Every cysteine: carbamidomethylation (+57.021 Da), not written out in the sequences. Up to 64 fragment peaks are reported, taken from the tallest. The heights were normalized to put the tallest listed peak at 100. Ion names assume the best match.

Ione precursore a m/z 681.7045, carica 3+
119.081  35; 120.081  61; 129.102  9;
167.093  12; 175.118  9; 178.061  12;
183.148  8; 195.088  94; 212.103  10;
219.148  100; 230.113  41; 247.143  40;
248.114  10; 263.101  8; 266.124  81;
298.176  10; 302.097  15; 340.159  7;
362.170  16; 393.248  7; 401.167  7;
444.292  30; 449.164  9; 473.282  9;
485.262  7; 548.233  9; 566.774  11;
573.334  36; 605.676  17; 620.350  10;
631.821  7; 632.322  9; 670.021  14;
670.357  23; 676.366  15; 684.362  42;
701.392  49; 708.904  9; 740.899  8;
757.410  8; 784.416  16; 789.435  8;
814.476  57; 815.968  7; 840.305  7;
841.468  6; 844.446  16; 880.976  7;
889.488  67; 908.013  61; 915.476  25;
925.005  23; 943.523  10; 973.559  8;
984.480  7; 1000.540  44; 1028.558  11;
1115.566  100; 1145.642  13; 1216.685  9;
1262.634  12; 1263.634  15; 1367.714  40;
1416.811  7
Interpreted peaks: 120.081 immonium F | 167.093 a2 | 175.118 y1 | 195.088 b2 | 248.114 b3-18 | 266.124 b3 | 298.176 internal PIS | 340.159 internal PNQ | 473.282 y4 | 620.350 y5 | 684.362 y12^2 | 740.899 y13^2 | 757.410 y6 | 784.416 y14^2 | 844.446 y7 | 880.976 y16-17^2 | 889.488 y16^2 | 915.476 y8 | 925.005 y17^2 | 1028.558 y9 | 1367.714 y12
Assignment: GHAPISLPNQLASHFGLQR
Reliability: confident
Formula: C91H143N29O25
Theoretical neutral mass: 2042.0810 Da
Cleavages seen: 12 of 18
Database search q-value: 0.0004
Peptide ends: one end was not made by the enzyme

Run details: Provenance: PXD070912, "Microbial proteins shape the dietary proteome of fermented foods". The sample: material: tempeh; extract: SDS lysate, S-Trap tryptic peptides. Digest: trypsin. The mass spectrometer used was Orbitrap Exploris 480, with HCD as the fragmentation method.